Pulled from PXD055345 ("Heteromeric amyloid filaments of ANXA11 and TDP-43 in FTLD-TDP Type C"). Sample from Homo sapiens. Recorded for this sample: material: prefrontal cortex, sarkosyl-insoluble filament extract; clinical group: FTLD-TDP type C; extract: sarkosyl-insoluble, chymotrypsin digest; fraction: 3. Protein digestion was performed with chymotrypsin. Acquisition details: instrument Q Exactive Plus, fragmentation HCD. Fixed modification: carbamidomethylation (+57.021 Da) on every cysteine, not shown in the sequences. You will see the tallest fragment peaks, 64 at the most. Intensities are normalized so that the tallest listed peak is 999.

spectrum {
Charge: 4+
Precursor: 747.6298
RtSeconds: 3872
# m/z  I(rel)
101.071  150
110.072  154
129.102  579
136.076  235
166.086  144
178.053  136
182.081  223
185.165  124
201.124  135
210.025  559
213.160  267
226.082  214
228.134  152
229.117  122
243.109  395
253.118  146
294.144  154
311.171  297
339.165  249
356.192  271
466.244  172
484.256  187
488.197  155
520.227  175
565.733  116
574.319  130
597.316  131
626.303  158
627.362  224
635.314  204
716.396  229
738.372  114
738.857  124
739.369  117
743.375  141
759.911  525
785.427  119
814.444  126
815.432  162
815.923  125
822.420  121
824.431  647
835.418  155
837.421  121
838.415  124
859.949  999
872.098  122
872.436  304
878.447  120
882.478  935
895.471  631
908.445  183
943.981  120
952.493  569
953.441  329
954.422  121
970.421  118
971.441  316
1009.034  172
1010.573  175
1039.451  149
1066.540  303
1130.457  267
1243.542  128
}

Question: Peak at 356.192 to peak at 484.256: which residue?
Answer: The observed gap, 128.064, agrees with the residue mass of glutamine (Q), 128.059.

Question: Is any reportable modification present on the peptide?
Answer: No modification to report.

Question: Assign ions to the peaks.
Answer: y6 (627.362), y8 (785.427), y9 (882.478), y10 (1010.573), y11^2+ (574.319), y14^2+ (716.396), y15^2+ (759.911), y16^2+ (824.431), y17^2+ (859.949), y18^2+ (895.471), y18^3+ (597.316), y19^2+ (952.493), y20^2+ (1009.034), y21^2+ (1066.540), y25^3+ (835.418), b2 (243.109), b3 (356.192), b4 (484.256), b9 (971.441), y16-H2O^2+ (815.432), y16-NH3^2+ (815.923), y19-NH3^2+ (943.981), b2-NH3 (226.082), b3-NH3 (339.165), b4-H2O (466.244), b8-H2O (838.415), b9-H2O (953.441), b9-NH3 (954.422), a1 (101.071), precursor-NH3^4+ (743.375), internal-SL (201.124), internal-NI (228.134), internal-LD (229.117), imm H (110.072)

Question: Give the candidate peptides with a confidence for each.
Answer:
* QNIQDGSLDLNAAESGVQHKPSAPQGGRL | 99%

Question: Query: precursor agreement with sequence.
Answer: Error +1.5 ppm vs. calculated m/z 747.6287.

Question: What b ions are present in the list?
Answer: b2, b3, b4 and b9.